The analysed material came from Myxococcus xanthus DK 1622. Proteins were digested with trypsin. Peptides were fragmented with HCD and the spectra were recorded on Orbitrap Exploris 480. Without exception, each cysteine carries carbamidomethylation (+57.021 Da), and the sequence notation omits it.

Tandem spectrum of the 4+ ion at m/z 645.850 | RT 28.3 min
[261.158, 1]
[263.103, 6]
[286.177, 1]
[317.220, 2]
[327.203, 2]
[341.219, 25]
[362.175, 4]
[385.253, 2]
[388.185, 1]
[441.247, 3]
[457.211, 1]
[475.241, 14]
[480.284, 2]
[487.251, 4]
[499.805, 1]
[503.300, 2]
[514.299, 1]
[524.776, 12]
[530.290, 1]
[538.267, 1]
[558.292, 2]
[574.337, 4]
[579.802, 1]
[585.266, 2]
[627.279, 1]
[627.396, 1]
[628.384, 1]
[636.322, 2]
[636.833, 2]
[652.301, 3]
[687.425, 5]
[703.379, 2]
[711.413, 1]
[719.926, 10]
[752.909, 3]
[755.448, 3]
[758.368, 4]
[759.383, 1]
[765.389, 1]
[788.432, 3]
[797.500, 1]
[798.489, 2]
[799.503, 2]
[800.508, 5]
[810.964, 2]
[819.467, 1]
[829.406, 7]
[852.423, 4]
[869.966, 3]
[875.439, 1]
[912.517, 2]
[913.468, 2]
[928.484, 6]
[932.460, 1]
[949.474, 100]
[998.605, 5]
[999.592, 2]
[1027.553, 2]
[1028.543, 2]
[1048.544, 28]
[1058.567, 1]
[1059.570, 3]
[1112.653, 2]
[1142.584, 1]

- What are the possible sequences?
  ASTQVAAEGQQAPTKNPTLLAWVAK (prob. 99%)

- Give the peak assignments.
  317.220 y3, 388.185 b4, 480.284 y13+++, 487.251 b5, 499.805 y9++, 503.300 y4, 558.292 b6, 574.337 y5, 687.425 y6, 711.413 y13-NH3++, 719.926 y13++, 755.448 y14++, 758.368 b8, 800.508 y7, 810.964 y15-NH3++, 819.467 y15++, 998.605 y9, 1112.653 y10

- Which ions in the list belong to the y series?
  y3, y4, y5, y6, y7, y9, y10, y13, y14 and y15.